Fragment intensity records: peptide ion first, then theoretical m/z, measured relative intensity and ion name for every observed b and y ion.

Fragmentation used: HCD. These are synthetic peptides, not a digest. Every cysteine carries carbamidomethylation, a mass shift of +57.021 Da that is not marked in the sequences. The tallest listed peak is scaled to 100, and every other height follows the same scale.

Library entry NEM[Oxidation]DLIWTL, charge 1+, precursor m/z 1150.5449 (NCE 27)
233.150 1 y2
244.093 4 b2
391.128 12 b3
419.229 4 y3
506.155 36 b4
532.313 1 y4
619.239 100 b5
645.397 1 y5
732.323 73 b6
907.459 1 y7
918.403 30 b7
1019.450 17 b8

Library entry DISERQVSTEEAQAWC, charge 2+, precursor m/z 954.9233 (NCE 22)
179.048 32 y1
229.118 1 b2
365.128 89 y2
436.165 38 y3
564.224 17 y4
601.294 2 b5
635.261 10 y5
637.797 6 b11^2+
673.315 6 b12^2+
729.353 4 b6
737.344 26 b13^2+
772.863 100 b14^2+
828.421 38 b7
840.868 6 y14^2+
865.903 47 b15^2+
893.346 6 y7
915.453 10 b8
994.393 5 y8
1016.501 10 b9
1081.426 15 y9
1145.543 15 b10
1180.494 2 y10
1274.586 16 b11
1308.552 2 y11
1345.623 18 b12
1473.682 28 b13
1544.719 49 b14
1730.798 5 b15

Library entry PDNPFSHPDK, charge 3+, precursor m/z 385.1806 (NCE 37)
147.113 54 y1
213.087 57 b2
262.140 37 y2
327.130 41 b3
359.193 100 y3
414.206 16 y7^2+
424.183 18 b4
583.283 22 y5
730.352 25 y6
827.405 15 y7

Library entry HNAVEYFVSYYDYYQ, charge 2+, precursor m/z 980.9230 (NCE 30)
147.076 35 y1
252.109 28 b2
310.140 27 y2
323.146 26 b3
422.215 36 b4
431.198 17 b7^2+
480.732 18 b8^2+
524.248 10 b9^2+
551.257 45 b5
714.321 71 b6
861.389 84 b7
960.457 100 b8
1047.489 46 b9
1210.553 22 b10
1373.616 15 b11
1488.643 40 b12
1651.706 10 b13

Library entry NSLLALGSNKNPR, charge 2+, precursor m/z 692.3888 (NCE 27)
175.119 2 y1
202.082 18 b2
272.172 17 y2
315.166 57 b3
386.215 15 y3
386.707 1 y7^2+
428.250 24 b4
443.249 5 y8^2+
478.767 15 y9^2+
499.287 28 b5
514.310 4 y4
535.309 20 y10^2+
591.851 24 y11^2+
612.372 8 b6
628.353 7 y5
635.367 9 y12^2+
669.393 2 b7
715.385 17 y6
756.425 1 b8
772.406 100 y7
885.490 59 y8
956.527 75 y9
998.563 12 b10
1069.611 38 y10
1112.606 7 b11
1182.695 4 y11

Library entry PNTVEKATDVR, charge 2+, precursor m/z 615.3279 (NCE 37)
175.119 14 y1
212.103 25 b2
274.187 100 y2
313.151 23 b3
345.201 1 y6^2+
389.214 2 y3
412.219 3 b4
459.256 2 y8^2+
490.262 5 y4
509.780 3 y9^2+
541.262 3 b5
561.299 15 y5
566.801 3 y10^2+
669.357 1 b6
689.394 19 y6
740.394 2 b7
818.437 28 y7
917.505 14 y8
956.468 4 b9
1018.553 14 y9
1132.596 7 y10

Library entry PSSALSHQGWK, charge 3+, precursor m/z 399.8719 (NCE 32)
147.113 95 y1
185.092 28 b2
272.124 9 b3
328.169 14 y5^2+
333.192 12 y2
343.161 20 b4
371.685 25 y6^2+
390.214 34 y3
428.227 28 y7^2+
463.746 26 y8^2+
507.262 27 y9^2+
518.272 47 y4
550.778 15 y10^2+
655.331 43 y5
742.363 100 y6
855.447 41 y7
926.484 31 y8

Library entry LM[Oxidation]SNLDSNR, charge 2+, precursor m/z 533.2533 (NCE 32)
175.119 4 y1
261.127 23 b2
289.162 2 y2
302.656 1 y5^2+
348.159 3 b3
376.194 20 y3
462.202 3 b4
476.711 7 y8^2+
491.221 23 y4
575.286 1 b5
604.305 14 y5
690.313 1 b6
718.348 16 y6
805.380 100 y7
891.388 1 b8
952.415 8 y8

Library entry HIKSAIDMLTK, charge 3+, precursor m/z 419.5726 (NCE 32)
147.113 75 y1
233.642 9 b4^2+
248.160 99 y2
251.150 74 b2
269.161 23 b5^2+
325.703 7 b6^2+
361.245 42 y3
379.245 10 b3
383.216 33 b7^2+
439.736 4 y8^2+
448.737 17 b8^2+
466.277 6 b4
492.285 43 y4
503.784 5 y9^2+
505.279 3 b9^2+
537.314 27 b5
607.312 100 y5
650.398 9 b6
720.396 18 y6
765.425 12 b7
791.433 6 y7
878.465 11 y8
896.466 15 b8
1009.550 2 b9